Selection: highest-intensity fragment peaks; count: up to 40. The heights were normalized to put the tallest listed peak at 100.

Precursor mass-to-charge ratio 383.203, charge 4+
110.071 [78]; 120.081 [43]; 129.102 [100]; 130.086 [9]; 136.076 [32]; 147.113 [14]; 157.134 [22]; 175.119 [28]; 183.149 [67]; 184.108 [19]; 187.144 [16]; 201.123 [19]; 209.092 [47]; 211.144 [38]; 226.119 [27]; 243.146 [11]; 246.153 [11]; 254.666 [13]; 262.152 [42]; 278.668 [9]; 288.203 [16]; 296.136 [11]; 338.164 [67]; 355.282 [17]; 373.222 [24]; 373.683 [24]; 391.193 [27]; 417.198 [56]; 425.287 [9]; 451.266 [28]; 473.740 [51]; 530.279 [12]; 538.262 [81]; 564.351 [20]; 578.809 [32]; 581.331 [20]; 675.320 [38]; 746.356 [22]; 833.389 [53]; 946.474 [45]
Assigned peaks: y1+ at 175.119, y2+ at 262.152, y3+ at 391.193, y4+ at 538.262, y5+ at 675.320, y5++ at 338.164, y6+ at 746.356, y6++ at 373.683, y7+ at 833.389, y7++ at 417.198, y8+ at 946.474, y8++ at 473.740, y9++ at 530.279, y10++ at 578.809, PI-CO internal at 183.149, LS internal at 201.123, PI internal at 211.144, NK internal at 243.146, SAH internal at 296.136, immonium H at 110.071, immonium F at 120.081
Candidate: MNKPILSAHFESR [0.99]
Mods: none
Calculated mass: 1528.7820 Da
Backbone bonds with an ion: 10 of 12
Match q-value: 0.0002

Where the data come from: The protease here was trypsin. Fragmentation: HCD; instrument: Orbitrap Exploris 480.